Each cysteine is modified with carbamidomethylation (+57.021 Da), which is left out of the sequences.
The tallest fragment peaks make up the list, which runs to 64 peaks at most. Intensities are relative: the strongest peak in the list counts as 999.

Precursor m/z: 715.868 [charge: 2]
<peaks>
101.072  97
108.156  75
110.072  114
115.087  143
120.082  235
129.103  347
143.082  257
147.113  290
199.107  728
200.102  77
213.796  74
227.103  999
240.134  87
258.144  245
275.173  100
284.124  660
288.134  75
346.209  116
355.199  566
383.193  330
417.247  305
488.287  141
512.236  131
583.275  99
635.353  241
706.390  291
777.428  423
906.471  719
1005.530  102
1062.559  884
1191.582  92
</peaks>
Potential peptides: {"AAPEGVEAAFAAAQK": "high, 99%"}
Molecular formula: C63H99N17O21
Explained intensity: 89%
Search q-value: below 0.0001
Neutral mass: 1429.721 Da
Stretches of unproven order: none
Matched peaks: {"101.072": "immonium Q", "115.087": "a2", "120.082": "immonium F", "129.103": "y1-H2O", "143.082": "b2", "147.113": "y1", "199.107": "PE-CO internal", "200.102": "AQ internal", "227.103": "PE internal", "240.134": "b3", "258.144": "y2-NH3", "275.173": "y2", "284.124": "PEG internal", "346.209": "y3", "383.193": "PEGV internal", "417.247": "y4", "488.287": "y5", "512.236": "PEGVE internal", "583.275": "PEGVEA internal", "635.353": "y6", "706.390": "y7", "777.428": "y8", "906.471": "y9", "1005.530": "y10", "1062.559": "y11"}

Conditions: Source organism: Microbacterium sp. Recorded for this sample: strain: HG3. enzyme=trypsin. The peptides were measured on Q Exactive HF.